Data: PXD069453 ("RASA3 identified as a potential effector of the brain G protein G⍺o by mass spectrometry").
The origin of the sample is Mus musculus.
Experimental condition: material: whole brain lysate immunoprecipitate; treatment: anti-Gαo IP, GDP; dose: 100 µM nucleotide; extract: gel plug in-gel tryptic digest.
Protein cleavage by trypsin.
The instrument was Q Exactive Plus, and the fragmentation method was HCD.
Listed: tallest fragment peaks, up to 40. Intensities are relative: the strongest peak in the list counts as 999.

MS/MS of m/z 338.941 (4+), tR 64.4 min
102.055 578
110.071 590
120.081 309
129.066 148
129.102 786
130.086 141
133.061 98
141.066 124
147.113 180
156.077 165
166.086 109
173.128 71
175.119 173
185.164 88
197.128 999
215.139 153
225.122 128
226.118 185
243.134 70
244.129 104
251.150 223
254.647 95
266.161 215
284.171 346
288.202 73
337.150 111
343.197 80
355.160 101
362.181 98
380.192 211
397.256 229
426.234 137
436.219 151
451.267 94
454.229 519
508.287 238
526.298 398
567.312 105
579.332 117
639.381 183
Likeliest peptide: ELEDKVIELHK (confidence 0.99)
Modified residues: none
Formula: C60H101N15O20
Cleavages seen: 6 of 10
Measured neutral mass: 1351.735 Da
Peak labels:
m/z 102.055: a1+
m/z 110.071: imm(H)
m/z 129.102: y1-H2O+
m/z 130.086: y1-NH3+
m/z 147.113: y1+
m/z 215.139: a2+
m/z 225.122: b2-H2O+
m/z 243.134: b2+
m/z 254.647: y4-H2O++
m/z 266.161: y2-H2O+
m/z 284.171: y2+
m/z 343.197: internal-DKV
m/z 362.181: internal-ELH-H2O
m/z 380.192: internal-ELH
m/z 397.256: y3+
m/z 508.287: y4-H2O+
m/z 526.298: y4+
m/z 639.381: y5+